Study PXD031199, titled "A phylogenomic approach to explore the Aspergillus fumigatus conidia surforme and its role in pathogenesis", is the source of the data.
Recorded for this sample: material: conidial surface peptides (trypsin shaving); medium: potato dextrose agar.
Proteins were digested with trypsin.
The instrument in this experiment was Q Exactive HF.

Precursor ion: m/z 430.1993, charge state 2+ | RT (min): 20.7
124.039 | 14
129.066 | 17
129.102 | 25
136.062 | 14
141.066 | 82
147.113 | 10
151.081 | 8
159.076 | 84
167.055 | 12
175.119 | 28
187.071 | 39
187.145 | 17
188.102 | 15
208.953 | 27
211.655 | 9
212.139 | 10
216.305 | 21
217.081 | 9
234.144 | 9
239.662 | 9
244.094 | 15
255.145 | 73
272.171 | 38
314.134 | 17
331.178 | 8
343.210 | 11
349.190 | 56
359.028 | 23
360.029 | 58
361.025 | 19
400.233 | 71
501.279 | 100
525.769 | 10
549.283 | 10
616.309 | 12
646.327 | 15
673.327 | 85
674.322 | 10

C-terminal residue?
Arginine (R)

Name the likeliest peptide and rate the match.
GEGDTGAPR (confidence 99%)

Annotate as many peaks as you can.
{"internal GA": 129.066, "a2": 159.076, "y1": 175.119, "b2": 187.071, "internal DT": 217.081, "b3": 244.094, "y2-NH3": 255.145, "y2": 272.171, "y3": 343.210, "y4": 400.233, "y5": 501.279, "y6": 616.309, "y7": 673.327}

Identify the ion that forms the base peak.
That's y5 at m/z 501.279, in other words the last 5 residues (TGAPR), charge 1+.

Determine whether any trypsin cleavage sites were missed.
Zero.

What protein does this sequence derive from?
ATPase inhibitor, mitochondrial (IFM46972_08637, A0A8H3S378, Aspergillus udagawae), residues 28 to 36 (other genes whose proteins hold it: 4).

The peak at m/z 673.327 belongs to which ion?
m/z 673.327 represents y7, namely the last 7 residues (GDTGAPR), charge 1+.